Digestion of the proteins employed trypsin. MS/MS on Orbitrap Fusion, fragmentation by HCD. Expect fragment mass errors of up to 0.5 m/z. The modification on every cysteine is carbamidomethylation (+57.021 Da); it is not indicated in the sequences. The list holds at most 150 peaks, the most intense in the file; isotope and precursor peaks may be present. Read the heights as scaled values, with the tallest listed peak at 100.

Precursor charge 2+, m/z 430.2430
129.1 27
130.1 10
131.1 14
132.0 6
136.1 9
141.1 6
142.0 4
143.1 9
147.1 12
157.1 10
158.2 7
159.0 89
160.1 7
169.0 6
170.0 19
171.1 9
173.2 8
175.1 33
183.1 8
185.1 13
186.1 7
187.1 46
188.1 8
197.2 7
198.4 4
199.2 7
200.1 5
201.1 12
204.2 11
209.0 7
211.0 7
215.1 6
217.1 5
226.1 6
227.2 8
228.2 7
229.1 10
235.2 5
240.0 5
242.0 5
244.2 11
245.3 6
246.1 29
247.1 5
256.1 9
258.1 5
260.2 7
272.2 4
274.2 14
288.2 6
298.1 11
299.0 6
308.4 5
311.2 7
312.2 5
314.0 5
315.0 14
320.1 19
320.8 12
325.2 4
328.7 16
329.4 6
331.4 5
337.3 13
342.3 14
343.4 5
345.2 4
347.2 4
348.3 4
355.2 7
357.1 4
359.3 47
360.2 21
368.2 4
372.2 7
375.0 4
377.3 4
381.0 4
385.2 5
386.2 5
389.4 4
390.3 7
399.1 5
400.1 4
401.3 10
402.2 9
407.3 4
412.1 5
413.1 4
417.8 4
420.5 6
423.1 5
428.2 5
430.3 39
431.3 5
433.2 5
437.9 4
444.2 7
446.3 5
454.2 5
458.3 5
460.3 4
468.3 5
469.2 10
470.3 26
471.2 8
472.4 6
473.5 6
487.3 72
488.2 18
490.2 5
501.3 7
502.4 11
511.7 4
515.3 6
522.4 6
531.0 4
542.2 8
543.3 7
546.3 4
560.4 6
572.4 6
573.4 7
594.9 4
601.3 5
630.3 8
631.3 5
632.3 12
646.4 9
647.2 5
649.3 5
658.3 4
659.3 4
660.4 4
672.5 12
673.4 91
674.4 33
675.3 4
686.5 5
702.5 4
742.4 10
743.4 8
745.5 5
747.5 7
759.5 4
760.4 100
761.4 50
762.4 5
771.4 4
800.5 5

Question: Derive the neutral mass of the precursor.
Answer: It is 858.471 Da, since (m/z − 1.00728) × 2 gives that value.

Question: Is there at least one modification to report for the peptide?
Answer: None to report.

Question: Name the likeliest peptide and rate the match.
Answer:
#1 VSWQIAR: 0.99

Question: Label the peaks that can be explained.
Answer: [(157.1, "y1-H2O"), (175.1, "y1"), (187.1, "b2"), (229.1, "y2-NH3"), (244.2, "y4++"), (246.1, "y2"), (337.3, "y5++"), (345.2, "a3"), (359.3, "y3"), (470.3, "y4-NH3"), (471.2, "y4-NH3 isotope"), (487.3, "y4"), (488.2, "y4 isotope"), (501.3, "b4"), (673.4, "y5"), (674.4, "y5 isotope"), (742.4, "y6-H2O"), (760.4, "y6"), (761.4, "y6 isotope")]

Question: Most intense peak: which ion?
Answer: The ion y6 gives the peak at m/z 760.4; it corresponds to the last 6 residues (SWQIAR), charge 1+.

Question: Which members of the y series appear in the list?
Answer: y1, y2, y3, y4, y5 and y6.

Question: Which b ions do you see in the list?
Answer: b2 and b4.